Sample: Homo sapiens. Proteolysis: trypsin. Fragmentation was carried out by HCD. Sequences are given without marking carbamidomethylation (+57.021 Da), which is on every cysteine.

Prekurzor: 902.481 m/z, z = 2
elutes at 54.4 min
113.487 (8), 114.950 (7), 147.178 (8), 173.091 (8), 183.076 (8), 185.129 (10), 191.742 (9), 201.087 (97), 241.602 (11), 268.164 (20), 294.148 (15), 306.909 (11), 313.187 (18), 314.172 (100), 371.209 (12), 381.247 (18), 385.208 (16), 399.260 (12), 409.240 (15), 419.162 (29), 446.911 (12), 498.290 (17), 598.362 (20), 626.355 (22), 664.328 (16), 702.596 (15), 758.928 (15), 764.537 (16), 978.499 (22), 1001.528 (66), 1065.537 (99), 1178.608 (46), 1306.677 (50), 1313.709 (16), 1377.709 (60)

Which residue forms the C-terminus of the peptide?
Lysine (K).

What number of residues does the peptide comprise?
It has 16 residues.

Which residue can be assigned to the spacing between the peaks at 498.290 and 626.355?
A residue mass of 128.059, that of glutamine (Q), matches the observed gap of 128.065.

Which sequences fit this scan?
EALIAQISTNVEQLM[+15.9949]K
Certainty: very high, 99%

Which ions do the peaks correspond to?
314.172 b3, 1065.537 y9, 201.087 b2, 1001.528 y9-CH4SO, 1377.709 y12, 1306.677 y11, 1178.608 y10, 978.499 y8, 626.355 b6, 313.187 internal-IAQ, 498.290 b5, 664.328 y5, 1313.709 y12-CH4SO, 294.148 y2, 409.240 b4-H2O, 185.129 internal-AL, 183.076 b2-H2O, 173.091 a2

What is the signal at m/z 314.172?
The peak at m/z 314.172 comes from b3, that is, the first 3 residues (EAL), charge 1+.

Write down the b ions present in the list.
b2, b3, b5 and b6.

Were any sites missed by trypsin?
No, none.

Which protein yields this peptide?
IQ calmodulin-binding motif-containing protein 1 (IQCB1, Q15051), residues 508 to 523.